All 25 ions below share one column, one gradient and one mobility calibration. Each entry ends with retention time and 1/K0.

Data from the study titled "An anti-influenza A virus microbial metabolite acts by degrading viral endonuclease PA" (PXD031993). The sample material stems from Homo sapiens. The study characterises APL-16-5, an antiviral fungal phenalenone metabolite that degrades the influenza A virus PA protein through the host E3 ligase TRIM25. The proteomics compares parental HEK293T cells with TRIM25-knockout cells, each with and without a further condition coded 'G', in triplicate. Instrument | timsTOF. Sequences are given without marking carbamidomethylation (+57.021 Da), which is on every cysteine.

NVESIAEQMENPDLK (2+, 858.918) RT 50.2 min; 1/K0 = 1.087
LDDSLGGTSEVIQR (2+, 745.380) RT 35.0 min; 1/K0 = 1.031
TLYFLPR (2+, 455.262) RT 53.1 min; 1/K0 = 0.807
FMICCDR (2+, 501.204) RT 26.3 min; 1/K0 = 0.860
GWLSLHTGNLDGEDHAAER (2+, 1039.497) RT 39.6 min; 1/K0 = 1.219
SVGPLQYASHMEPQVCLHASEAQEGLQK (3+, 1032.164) RT 51.4 min; 1/K0 = 1.115
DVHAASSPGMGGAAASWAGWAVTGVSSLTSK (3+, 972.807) RT 81.3 min; 1/K0 = 1.069
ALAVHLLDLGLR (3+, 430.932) RT 66.4 min; 1/K0 = 0.797
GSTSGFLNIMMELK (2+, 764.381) RT 81.7 min; 1/K0 = 1.053
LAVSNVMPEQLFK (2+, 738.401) RT 67.1 min; 1/K0 = 1.030
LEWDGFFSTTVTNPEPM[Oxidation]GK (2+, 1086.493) RT 73.2 min; 1/K0 = 1.245
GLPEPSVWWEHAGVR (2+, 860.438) RT 58.8 min; 1/K0 = 1.103
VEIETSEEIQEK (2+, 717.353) RT 24.3 min; 1/K0 = 1.013
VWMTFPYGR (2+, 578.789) RT 59.6 min; 1/K0 = 0.917
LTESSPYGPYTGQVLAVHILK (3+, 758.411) RT 63.8 min; 1/K0 = 1.047
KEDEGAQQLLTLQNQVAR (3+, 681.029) RT 43.9 min; 1/K0 = 0.870
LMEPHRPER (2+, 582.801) RT 7.4 min; 1/K0 = 0.913
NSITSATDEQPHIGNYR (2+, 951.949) RT 26.5 min; 1/K0 = 1.140
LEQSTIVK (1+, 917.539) RT 14.0 min; 1/K0 = 1.169
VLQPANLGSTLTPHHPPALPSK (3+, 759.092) RT 42.9 min; 1/K0 = 0.994
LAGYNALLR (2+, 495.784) RT 41.1 min; 1/K0 = 0.862
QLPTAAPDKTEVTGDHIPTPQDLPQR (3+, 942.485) RT 41.1 min; 1/K0 = 1.135
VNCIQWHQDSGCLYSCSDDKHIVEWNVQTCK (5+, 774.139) RT 46.5 min; 1/K0 = 0.975
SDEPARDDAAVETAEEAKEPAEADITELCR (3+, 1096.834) RT 44.4 min; 1/K0 = 1.111
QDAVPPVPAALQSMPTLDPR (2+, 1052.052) RT 72.0 min; 1/K0 = 1.219